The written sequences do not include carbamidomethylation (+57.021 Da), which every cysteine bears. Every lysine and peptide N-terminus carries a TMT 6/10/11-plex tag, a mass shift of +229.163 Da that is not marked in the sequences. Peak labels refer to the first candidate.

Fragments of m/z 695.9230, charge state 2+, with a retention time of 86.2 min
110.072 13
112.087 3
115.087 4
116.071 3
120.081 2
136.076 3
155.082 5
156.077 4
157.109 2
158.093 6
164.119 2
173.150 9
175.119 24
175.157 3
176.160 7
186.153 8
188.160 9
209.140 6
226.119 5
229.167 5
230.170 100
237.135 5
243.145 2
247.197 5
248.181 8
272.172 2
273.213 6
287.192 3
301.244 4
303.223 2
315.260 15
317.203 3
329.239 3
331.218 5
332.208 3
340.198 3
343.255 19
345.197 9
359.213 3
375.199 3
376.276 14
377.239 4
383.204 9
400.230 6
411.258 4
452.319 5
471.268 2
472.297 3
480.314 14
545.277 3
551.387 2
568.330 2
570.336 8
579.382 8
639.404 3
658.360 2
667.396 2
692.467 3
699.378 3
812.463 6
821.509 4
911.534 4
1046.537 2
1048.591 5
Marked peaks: 175.119 -> y1 +R | 400.230 -> y4 +PGA | 471.268 -> y5 +A | 570.336 -> y6 +V | 699.378 -> y7 +E | 812.463 -> y8 +I | 911.534 -> y9 +V | 1048.591 -> y10 +H | 343.255 -> b1 +L | 480.314 -> b2 +H | 579.382 -> b3 +V | 692.467 -> b4 +I | 821.509 -> b5 +E | 411.258 -> b5++ | 157.109 -> y1-H2O | 158.093 -> y1-NH3 | 383.204 -> y4-NH3 | 315.260 -> a1 | 452.319 -> a2 | 551.387 -> a3 | 226.119 -> int APG | 110.072 -> immonium H | 112.087 -> immonium R-NH3 | 230.170 -> cleaved tag
Peptide: LHVIEVAPGAR
Estimated confidence: 0.99
Modifications: only the fixed ones
Calculated monoisotopic mass: 1389.8295 Da
Share of listed intensity explained: 61%
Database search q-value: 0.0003
Observed mass: 1389.831 Da
Residues the ladder does not order: P8-A10

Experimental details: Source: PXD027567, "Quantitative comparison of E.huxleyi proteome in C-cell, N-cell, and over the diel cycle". Sample origin: Emiliania huxleyi. The sample was digested using trypsin. The measurements used Q Exactive HF as the mass spectrometer and HCD for fragmentation.